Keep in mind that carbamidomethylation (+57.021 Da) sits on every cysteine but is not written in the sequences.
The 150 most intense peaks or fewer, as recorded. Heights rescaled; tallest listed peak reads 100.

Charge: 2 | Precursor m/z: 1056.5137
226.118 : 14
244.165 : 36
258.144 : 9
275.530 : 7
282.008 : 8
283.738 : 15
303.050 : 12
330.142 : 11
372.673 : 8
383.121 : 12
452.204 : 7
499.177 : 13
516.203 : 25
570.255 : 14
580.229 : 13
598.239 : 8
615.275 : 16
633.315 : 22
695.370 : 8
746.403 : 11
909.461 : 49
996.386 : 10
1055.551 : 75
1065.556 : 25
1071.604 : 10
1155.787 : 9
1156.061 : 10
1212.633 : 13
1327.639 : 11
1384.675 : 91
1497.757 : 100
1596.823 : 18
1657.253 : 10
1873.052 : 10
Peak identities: y5+ = 633.315, y6+ = 746.403, y7+ = 909.461, y9+ = 1065.556, y10+ = 1212.633, y11+ = 1327.639, y12+ = 1384.675, y13+ = 1497.757, y14+ = 1596.823, b6+ = 516.203, b7+ = 615.275, b6-NH3+ = 499.177, b7-NH3+ = 598.239, int. ASGN = 330.142
Top candidate: DASGNAVLGDFGVYIQQETK (very likely)
PTMs: none | Elemental formula: C92H142N24O33 | Error: -2.0 ppm | Share of listed intensity explained: 58% | Bond coverage: 9 of 19 | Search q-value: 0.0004 | Precursor neutral mass: 2111.013 Da | Order not shown by the fragments: D1-A6, G12-V13, Q16-K20

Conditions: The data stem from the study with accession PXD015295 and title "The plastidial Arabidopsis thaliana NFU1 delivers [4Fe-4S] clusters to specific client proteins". Organism: Arabidopsis thaliana. Recorded for this sample: material: seedlings; time: 14 days; extract: anti-GFP co-immunoprecipitate. Digestion enzyme: trypsin. Data acquired on Q Exactive. Multiply charged fragments may be listed at their singly charged m/z, since the data were charge-deconvoluted.